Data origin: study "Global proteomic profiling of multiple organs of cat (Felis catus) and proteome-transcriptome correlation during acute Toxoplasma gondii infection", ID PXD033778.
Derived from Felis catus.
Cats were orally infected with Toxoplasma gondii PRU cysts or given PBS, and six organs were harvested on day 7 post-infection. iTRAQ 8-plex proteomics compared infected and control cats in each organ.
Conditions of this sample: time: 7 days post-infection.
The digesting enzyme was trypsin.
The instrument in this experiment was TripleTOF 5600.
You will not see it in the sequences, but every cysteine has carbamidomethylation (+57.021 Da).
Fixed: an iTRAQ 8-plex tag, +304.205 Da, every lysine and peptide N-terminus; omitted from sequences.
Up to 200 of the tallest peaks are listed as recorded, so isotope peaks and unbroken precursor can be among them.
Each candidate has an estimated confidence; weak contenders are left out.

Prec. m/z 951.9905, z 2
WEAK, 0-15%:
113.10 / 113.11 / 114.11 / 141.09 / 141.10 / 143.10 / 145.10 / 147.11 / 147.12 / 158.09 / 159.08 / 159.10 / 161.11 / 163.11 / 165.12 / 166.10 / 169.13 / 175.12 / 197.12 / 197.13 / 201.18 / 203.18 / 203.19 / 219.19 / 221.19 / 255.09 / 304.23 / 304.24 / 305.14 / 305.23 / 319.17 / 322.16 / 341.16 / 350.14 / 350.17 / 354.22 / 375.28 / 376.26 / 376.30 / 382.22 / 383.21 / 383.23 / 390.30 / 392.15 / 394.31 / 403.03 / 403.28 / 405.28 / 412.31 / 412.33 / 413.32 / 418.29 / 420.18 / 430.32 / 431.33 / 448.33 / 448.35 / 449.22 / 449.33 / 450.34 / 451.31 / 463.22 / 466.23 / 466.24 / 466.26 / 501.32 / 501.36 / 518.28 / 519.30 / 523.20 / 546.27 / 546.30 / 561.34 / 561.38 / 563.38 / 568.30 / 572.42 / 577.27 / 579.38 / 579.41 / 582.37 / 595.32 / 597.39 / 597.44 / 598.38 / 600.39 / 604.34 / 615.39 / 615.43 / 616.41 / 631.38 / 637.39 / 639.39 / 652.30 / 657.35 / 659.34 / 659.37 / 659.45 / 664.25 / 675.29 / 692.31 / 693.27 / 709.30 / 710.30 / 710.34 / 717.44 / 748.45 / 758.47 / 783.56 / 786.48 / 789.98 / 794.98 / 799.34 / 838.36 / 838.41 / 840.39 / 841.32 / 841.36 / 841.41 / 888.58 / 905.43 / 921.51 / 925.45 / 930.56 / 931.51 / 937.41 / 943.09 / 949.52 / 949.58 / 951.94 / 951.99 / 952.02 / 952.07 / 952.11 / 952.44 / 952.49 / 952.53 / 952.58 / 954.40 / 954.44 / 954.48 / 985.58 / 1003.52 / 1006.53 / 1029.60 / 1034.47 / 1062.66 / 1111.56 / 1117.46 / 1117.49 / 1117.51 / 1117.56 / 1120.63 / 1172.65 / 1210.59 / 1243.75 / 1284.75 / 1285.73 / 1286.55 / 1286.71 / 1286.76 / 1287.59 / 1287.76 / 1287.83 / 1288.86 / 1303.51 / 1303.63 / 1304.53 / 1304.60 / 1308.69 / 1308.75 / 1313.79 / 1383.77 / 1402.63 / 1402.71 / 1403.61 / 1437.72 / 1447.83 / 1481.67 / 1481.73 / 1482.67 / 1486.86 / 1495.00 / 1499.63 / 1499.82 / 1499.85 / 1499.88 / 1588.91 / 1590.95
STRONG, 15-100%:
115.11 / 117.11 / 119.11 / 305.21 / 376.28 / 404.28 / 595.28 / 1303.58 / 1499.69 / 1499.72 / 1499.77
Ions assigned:
y1+ +R 175.12
y3+ +GS 319.17
y4+ +F 466.24
y5+ +E 595.28
y6+ +D 710.30
y7+ +M 841.36
y8+ +I 954.44
y9+ +Y 1117.49
y10+ +W 1303.58
y10++ 652.30
y11+ +V 1402.63
y12+ +P 1499.69
b1+ +V 404.28
b3+ +PV 600.39
b4+ +W 786.48
b8+ 1308.69
b9+ +E 1437.72
y5-H2O+ 577.27
y6-H2O+ 692.31
y8-NH3+ 937.41
y10-NH3+ 1286.55
y12-H2O+ 1481.67
y12-NH3+ 1482.67
a1+ 376.28
a3+ 572.42
parent++ 951.99
internal-PVWY 546.27
tag reporter 113.10
tag reporter 113.11
tag reporter 114.11
tag reporter 115.11
tag reporter 117.11
tag reporter 119.11
Hits:
1. VPVWYIMDEFGSR, 0.99
Mods: only the fixed ones | Chemical formula: C82[13C]7H131N20[15N]O23S | Calculated mass: 1901.9653 Da | Error: +0.6 ppm | Share of listed intensity explained: 42% | Backbone bonds with an ion: 11 of 12 | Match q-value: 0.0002 | Protein: Tubulin--tyrosine ligase-like protein 12 SET-like domain-containing protein (TTLL12, A0ABI7ZRJ5) | Measured neutral mass: 1901.966 Da